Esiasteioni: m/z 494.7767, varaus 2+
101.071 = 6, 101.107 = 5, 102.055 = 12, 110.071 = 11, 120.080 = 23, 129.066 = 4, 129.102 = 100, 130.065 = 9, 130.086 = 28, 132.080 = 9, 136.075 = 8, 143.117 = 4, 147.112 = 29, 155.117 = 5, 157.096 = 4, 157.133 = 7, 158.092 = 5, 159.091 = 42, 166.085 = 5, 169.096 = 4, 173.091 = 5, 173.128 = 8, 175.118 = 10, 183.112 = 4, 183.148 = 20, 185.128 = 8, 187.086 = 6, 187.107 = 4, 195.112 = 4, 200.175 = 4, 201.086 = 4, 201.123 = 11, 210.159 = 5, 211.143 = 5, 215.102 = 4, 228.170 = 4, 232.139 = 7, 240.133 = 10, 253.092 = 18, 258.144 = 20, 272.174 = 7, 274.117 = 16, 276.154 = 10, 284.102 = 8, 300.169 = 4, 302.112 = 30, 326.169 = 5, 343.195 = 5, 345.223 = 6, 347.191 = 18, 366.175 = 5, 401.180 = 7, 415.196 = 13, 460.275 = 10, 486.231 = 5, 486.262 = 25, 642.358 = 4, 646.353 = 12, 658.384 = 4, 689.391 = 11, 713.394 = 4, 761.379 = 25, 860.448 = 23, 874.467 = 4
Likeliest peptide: KVDWLAEK
Reliability: confident, 99%
Modified residues: none
Formula: C46H73N11O13
Calculated mass: 987.5389 Da
Precursor error: -0.1 ppm
Species: Brugia malayi
Neutral mass: 987.539 Da
Marked peaks: 147.112 y1, 276.154 y2, 347.191 y3, 460.275 y4, 646.353 y5, 761.379 y6, 860.448 y7, 228.170 b2, 343.195 b3, 642.358 b5, 713.394 b6, 129.102 y1-H2O, 130.086 y1-NH3, 258.144 y2-H2O, 210.159 b2-H2O, 211.143 b2-NH3, 326.169 b3-NH3, 101.107 a1, 200.175 a2, 486.262 p-NH3 2+, 401.180 internal VDW, 415.196 internal DWL, 486.231 internal DWLA, 102.055 imm(E), 159.091 imm(W)

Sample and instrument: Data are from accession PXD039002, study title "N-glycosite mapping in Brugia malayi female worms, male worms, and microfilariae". The sample is from Brugia malayi. Experimental condition: material: microfilariae; time: microfilariae; treatment: PNGase F deglycosylation in 18O water; extract: total tryptic peptides (no enrichment). The proteins had been digested by trypsin. Tandem mass spectra were obtained on Q Exactive by means of HCD fragmentation.